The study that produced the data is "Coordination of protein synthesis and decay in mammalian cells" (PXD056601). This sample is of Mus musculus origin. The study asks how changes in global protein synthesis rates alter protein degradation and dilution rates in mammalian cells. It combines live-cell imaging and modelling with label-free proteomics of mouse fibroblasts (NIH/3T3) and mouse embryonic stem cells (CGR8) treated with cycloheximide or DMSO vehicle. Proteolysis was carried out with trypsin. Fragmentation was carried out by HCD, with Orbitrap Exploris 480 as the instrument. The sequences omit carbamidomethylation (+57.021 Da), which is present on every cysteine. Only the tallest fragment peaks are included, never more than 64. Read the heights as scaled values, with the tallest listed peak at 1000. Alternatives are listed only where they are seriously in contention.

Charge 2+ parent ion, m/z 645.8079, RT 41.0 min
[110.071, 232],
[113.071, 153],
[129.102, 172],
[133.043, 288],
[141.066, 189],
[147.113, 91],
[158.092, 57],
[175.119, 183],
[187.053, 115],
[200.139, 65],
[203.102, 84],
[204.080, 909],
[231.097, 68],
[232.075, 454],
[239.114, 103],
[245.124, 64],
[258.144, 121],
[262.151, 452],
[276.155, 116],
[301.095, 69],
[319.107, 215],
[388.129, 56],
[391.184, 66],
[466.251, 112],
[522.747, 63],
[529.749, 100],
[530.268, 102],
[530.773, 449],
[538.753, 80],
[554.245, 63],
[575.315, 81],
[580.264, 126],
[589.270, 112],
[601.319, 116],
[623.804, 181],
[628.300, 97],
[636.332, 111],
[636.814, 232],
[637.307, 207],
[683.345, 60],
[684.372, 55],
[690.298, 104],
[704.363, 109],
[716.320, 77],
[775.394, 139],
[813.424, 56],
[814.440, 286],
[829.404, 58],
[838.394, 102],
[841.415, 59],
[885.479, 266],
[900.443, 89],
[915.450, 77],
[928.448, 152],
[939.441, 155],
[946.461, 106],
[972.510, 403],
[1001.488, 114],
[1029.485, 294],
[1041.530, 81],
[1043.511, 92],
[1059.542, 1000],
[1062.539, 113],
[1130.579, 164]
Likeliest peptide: CASSAGRPKEDL
Estimated probability: 99%
Mods: only the fixed ones
Monoisotopic mass: 1289.6034 Da
Mass error: -1.7 ppm
Intensity explained: 45%
Bonds covered: 9 of 11
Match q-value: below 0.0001
Neutral mass: 1289.601 Da
What each peak is: [(133.043, "a1"), (204.080, "a2"), (232.075, "b2"), (258.144, "int. KE"), (301.095, "b3-H2O"), (319.107, "b3"), (388.129, "b4-H2O"), (522.747, "b10^2"), (580.264, "b11^2"), (601.319, "y5"), (690.298, "b7"), (814.440, "y7"), (885.479, "y8"), (915.450, "b9"), (972.510, "y9"), (1041.530, "y10-H2O"), (1059.542, "y10"), (1130.579, "y11")]
Probably mixed in: TEERAELAESR, 2+, precursor 645.82. Ions: y1 175.119, b2 231.097, y2 262.151, y5 575.315, b6 716.320, y7 775.394, b7 829.404, b8 900.443, b9 1029.485